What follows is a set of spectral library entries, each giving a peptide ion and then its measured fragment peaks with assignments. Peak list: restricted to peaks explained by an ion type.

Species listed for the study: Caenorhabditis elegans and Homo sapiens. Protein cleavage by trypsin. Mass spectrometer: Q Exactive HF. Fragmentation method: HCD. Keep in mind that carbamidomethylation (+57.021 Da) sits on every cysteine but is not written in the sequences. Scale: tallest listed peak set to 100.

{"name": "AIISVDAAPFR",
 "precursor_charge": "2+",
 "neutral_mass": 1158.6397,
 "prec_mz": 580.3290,
 "peaks": [[86.097, 100, "imm(L/I)"], [120.081, 37, "imm(F)"], [157.134, 46, "a2"], [159.113, 4, "internal SV-CO"], [173.128, 9, "internal IS-CO"], [175.119, 15, "y1"], [183.112, 6, "internal IS-H2O"], [185.129, 36, "b2"], [187.108, 4, "internal SV"], [201.123, 27, "internal IS"], [367.234, 6, "b4-H2O"], [402.215, 11, "y3-NH3"], [419.241, 9, "y3"], [490.278, 6, "y4"], [561.314, 22, "y5"], [676.342, 22, "y6"], [775.407, 10, "y7"], [862.443, 29, "y8"], [975.527, 13, "y9"]]}
ID confidence: 99%

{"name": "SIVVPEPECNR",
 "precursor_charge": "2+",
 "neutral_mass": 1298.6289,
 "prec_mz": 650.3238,
 "peaks": [[102.055, 12, "imm(E)"], [173.128, 37, "a2"], [175.119, 7, "y1"], [199.107, 12, "internal PE-CO"], [201.123, 94, "b2"], [227.103, 20, "internal PE"], [300.192, 69, "b3"], [338.147, 8, "y5++"], [451.194, 7, "y7++"], [658.258, 8, "y5-NH3"], [675.288, 45, "y5"], [901.383, 100, "y7"], [1000.453, 14, "y8"], [1099.521, 18, "y9"]]}
ID confidence: 99%

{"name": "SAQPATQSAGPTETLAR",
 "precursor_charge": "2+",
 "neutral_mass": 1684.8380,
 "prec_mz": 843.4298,
 "peaks": [[131.082, 25, "a2"], [141.103, 23, "internal PA-CO"], [159.077, 40, "b2"], [169.097, 35, "internal PA"], [173.092, 9, "internal AT"], [175.119, 28, "y1"], [226.119, 9, "internal QP"], [230.113, 15, "internal TQ"], [246.156, 11, "y2"], [252.133, 19, "internal PAT-H2O"], [270.144, 31, "internal PAT"], [287.134, 27, "b3"], [398.203, 21, "internal QPAT"], [460.288, 18, "y4"], [485.237, 10, "internal PATQS"], [538.263, 10, "b6-H2O"], [556.272, 13, "b6"], [691.360, 26, "y14-H2O++"], [700.363, 44, "y14++"], [755.388, 28, "y15-H2O++"], [787.428, 33, "y7"], [915.486, 48, "y9"], [1002.525, 88, "y10"], [1113.552, 15, "y11-NH3"], [1130.578, 40, "y11"], [1231.626, 43, "y12"], [1302.660, 17, "y13"], [1399.717, 100, "y14"]]}
ID confidence: 99%